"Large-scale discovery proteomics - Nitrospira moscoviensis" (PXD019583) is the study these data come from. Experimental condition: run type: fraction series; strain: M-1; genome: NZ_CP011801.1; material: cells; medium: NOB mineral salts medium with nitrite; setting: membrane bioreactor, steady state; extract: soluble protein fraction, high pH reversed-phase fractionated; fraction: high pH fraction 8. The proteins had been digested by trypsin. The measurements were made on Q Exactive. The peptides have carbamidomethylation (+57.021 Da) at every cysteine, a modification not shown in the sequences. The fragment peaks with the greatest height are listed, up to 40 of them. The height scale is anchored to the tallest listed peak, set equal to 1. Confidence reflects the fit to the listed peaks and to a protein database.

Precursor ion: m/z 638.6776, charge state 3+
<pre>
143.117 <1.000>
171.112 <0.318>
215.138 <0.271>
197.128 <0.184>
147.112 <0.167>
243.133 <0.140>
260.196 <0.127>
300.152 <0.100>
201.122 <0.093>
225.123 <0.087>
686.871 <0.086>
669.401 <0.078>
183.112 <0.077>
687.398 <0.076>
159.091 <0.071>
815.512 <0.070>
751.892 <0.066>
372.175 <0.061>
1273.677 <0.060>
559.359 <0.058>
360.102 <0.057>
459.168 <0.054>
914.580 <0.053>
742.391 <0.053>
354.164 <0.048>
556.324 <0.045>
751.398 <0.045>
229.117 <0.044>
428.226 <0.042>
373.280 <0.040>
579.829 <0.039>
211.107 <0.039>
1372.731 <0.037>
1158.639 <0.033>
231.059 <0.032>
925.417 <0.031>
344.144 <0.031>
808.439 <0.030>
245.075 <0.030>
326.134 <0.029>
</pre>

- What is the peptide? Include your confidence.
  GIEIEVDDEVKQWLIK
Est. probability: 99%

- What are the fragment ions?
  147.112 [y1 +K] | 260.196 [y2 +I] | 373.280 [y3 +L] | 559.359 [y4 +W] | 815.512 [y6 +KQ] | 914.580 [y7 +V] | 1158.639 [y9 +DE] | 579.829 [y9++] | 1273.677 [y10 +D] | 1372.731 [y11 +V] | 686.871 [y11++] | 751.398 [y12++ +E] | 171.112 [b2 +GI] | 300.152 [b3 +E] | 742.391 [y12-H2O++] | 143.117 [a2] | 201.122 [internal-EV-CO] | 211.107 [internal-EV-H2O] | 215.138 [internal-IE-CO] | 225.123 [internal-IE-H2O] | 229.117 [internal-EV] | 231.059 [internal-DD] | 243.133 [internal-IE] | 245.075 [internal-DE] | 326.134 [internal-EVD-H2O] | 344.144 [internal-EVD] | 354.164 [internal-EIE-H2O] | 360.102 [internal-DDE] | 372.175 [internal-EIE] | 428.226 [internal-QWL] | 459.168 [internal-EVDD] | 556.324 [internal-KQWL] | 159.091 [W immonium]

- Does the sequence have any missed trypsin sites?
  Yes: after K11 (1 in all).

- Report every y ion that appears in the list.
  y1, y2, y3, y4, y6, y7, y9, y10, y11 and y12.

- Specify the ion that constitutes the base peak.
  The ion a2 accounts for m/z 143.117: the first 2 residues (GI), charge 1+, minus CO.

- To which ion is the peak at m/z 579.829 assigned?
  At m/z 579.829 the ion is y9++, which denotes the last 9 residues (DEVKQWLIK), charge 2+.